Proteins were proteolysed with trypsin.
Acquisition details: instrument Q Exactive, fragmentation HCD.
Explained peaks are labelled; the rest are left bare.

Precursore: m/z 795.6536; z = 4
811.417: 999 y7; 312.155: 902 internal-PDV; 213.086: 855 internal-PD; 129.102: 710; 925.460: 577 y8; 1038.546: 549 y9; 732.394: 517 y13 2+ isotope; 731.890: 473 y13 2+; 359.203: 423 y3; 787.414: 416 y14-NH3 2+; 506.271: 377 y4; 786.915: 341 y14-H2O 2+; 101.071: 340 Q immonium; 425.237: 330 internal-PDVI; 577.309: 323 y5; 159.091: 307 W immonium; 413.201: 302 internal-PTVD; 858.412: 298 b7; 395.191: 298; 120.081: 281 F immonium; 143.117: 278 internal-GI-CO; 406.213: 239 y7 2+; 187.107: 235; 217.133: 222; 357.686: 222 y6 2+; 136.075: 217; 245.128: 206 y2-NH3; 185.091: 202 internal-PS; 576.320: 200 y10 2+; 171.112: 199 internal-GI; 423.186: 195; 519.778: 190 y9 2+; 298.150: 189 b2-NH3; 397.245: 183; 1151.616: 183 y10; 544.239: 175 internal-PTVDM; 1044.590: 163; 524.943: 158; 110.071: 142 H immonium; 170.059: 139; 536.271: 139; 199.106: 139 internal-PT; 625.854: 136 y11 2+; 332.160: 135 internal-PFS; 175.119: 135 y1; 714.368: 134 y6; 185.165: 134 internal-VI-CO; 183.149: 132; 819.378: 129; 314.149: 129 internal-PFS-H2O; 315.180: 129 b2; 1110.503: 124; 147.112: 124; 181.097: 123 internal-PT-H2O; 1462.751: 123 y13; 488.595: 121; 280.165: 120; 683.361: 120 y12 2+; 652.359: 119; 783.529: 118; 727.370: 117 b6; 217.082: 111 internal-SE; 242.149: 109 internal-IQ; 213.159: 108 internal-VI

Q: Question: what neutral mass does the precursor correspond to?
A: First m/z − 1.00728, then × 4: 3178.585 Da.

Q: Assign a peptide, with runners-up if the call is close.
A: KWPTVDMPFSETGIQPDVIINPHAFPSR (near certain)